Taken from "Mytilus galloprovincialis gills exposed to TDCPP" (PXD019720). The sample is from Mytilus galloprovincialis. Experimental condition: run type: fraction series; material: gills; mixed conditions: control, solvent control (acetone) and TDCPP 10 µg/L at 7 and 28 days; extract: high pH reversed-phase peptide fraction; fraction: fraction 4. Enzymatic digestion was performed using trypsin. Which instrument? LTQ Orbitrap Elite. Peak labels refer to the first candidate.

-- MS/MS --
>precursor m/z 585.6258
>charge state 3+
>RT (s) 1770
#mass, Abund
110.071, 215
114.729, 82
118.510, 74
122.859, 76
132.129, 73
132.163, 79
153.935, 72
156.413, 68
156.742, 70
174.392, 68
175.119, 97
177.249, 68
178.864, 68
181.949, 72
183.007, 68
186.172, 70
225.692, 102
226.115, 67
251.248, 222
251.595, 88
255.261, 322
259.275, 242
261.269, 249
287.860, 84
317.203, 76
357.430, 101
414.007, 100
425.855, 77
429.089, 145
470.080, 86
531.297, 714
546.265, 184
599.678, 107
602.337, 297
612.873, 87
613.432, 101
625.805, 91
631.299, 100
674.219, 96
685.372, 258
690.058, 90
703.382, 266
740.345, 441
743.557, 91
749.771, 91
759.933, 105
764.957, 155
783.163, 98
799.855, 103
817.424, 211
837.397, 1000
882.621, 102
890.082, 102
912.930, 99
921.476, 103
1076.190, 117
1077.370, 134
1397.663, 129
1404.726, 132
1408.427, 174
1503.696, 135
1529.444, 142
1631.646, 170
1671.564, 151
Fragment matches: 110.07 (Imm-H), 175.12 (y1), 317.20 (b1), 531.30 (b3), 546.27 (y4), 602.34 (b4), 685.37 (b5-H2O), 703.38 (b5), 740.35 (y6), 817.42 (b6), 837.40 (y7)
Peptide matches:
#1 [TMT6plex]-SVDATNTPGHQNER [near certain]
Molecular formula: C68[13C]4H116N23[15N]O27; Error: +0.5 ppm; Neutral mass: 1753.856 Da; Order not fixed by the main ion series: V2-D3, G9-H10, Q11-E13